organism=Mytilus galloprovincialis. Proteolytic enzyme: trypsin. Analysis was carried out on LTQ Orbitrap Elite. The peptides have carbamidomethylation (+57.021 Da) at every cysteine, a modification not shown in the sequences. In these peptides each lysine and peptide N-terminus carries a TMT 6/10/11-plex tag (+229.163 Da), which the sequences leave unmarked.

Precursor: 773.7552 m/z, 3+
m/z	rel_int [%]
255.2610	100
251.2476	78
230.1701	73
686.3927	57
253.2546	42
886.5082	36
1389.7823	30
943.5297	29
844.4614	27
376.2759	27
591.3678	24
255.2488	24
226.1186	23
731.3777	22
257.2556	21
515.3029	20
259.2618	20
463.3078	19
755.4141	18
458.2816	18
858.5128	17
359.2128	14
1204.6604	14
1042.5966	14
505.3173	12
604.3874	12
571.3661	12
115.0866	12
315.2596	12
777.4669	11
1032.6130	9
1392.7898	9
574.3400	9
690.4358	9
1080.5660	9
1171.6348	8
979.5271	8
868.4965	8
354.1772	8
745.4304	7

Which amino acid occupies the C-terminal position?
Lysine (K)

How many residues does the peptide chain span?
Residues: 17.

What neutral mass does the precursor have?
Mass (neutral) 2318.244 Da, computed as (m/z − 1.00728) × 3.

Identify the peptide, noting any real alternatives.
EVLDSLPQQTSDSVQSK, probability 99%

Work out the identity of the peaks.
y1 (376.2759); y2 (463.3078); y3 (591.3678); y4 (690.4358); y5 (777.4669); y7 (979.5271); y8 (1080.5660); b1 (359.2128); b2 (458.2816); b3 (571.3661); b4 (686.3927); b6 (886.5082); y3-NH3 (574.3400); b5-H2O (755.4141); b6-H2O (868.4965); a6 (858.5128); internal-PQQ (354.1772); cleaved tag (230.1701)
Likely also present: IGDSELVVEK, charge 2, m/z 773.96; its peaks: y2 (505.3173); b3 (515.3029); y3 (604.3874); b5 (731.3777); b6 (844.4614); b7 (943.5297); y7 (1032.6130); b8 (1042.5966); b9 (1171.6348); y9 (1204.6604)